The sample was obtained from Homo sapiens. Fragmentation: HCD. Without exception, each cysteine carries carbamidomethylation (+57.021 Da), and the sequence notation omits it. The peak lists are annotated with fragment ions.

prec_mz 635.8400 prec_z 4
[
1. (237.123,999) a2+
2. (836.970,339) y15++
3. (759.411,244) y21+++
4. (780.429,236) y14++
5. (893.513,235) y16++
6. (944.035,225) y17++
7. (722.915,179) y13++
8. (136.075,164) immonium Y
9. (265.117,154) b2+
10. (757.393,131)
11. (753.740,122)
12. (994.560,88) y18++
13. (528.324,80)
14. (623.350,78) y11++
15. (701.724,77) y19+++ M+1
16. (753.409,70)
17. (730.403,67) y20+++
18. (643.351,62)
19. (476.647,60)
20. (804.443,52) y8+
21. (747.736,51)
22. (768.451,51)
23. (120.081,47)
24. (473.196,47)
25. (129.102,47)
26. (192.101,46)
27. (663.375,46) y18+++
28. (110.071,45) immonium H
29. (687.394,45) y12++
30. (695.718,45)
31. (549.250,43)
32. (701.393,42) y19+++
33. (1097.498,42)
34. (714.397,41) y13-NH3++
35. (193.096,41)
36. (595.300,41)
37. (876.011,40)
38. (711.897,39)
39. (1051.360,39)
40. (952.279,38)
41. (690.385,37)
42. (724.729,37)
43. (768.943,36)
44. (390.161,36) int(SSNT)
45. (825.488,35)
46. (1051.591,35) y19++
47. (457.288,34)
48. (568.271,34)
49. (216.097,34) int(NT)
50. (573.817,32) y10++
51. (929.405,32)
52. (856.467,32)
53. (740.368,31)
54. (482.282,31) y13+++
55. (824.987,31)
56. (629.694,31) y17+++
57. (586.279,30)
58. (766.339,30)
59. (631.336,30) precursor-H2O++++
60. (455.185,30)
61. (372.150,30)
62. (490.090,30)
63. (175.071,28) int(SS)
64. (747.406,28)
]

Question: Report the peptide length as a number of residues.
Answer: Its length is 23 residues.

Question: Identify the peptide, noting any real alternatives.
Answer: TYSSNTTLLDAKVWRPLGRPGAH 0.99